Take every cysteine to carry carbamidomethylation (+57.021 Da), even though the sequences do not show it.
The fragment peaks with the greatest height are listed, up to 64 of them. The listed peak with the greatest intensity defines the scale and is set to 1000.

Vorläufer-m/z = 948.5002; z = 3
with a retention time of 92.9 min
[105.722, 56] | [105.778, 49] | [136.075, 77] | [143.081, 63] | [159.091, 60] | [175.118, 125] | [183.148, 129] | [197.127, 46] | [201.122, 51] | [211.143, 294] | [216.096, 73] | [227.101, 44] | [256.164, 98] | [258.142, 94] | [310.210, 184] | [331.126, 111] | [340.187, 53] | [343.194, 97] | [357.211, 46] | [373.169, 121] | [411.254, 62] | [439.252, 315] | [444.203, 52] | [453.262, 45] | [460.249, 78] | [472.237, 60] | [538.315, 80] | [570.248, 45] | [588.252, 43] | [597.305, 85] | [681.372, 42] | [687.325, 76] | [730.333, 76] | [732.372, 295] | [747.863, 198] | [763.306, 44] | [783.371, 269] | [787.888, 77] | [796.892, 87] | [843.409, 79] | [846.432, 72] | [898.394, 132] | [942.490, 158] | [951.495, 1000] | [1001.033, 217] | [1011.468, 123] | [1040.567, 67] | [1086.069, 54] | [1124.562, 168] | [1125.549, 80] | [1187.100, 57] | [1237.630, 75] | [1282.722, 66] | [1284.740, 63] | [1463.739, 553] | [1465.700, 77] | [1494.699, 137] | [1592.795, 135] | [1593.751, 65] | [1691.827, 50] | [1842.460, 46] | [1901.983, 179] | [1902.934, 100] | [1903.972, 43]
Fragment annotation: y17++ 951.495, y13 1463.739, int(PIVE) 439.252, y13++ 732.372, int(PI) 211.143, y7 783.371, y18++ 1001.033, int(LVP) 310.210, y17 1901.983, y10 1124.562, b10 942.490, y14 1592.795, y8 898.394, int(PI-CO) 183.148, y1 175.118, y9 1011.468, int(DSGL) 373.169, b3 256.164, b4 343.194, int(SGL) 258.142, y14++ 796.892, y5 597.305, b9 843.409, y4 460.249, y14-H2O++ 787.888, b8 730.333, y11 1237.630, int(SQ) 216.096, y15++ 846.432, b2 143.081, y22++ 1187.100, y20++ 1086.069, int(PEI) 340.187, int(ISQD) 444.203, int(IS) 201.122, y15 1691.827, int(SGLV) 357.211, int(VP) 197.127, int(EP) 227.101, int(PEILLD) 681.372
What it could be:
  AAISQDSGLVPIVEPEILLDGEHGIDR: very strong
Molecular formula: C124H203N33O43
Monoisotopic mass: 2842.4713 Da
Precursor mass error: +2.6 ppm
Explained intensity: 77%
Bond coverage: 19 of 26
From protein: Fructose-bisphosphate aldolase (AXG93_4542s1060, A0A176W271)
Species: Marchantia polymorpha
Measured neutral mass: 2842.479 Da
Residues whose order the peaks leave open: D6-S7, P11-I12, P15-E16, G21-E22, G24-D26

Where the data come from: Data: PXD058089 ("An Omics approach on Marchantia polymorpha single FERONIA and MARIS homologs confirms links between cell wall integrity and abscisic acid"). Source organism: Marchantia polymorpha. Conditions of this sample: run type: fraction series; material: thallus with rhizoids; pooled conditions: Tak-1, Tak-2, Mpfer-1, Mpmri-1; extract: strong cation exchange fractionation; fraction: SCX fraction 6. The protein sample was treated with trypsin for digestion. Spectra were recorded on Q Exactive Plus using HCD fragmentation.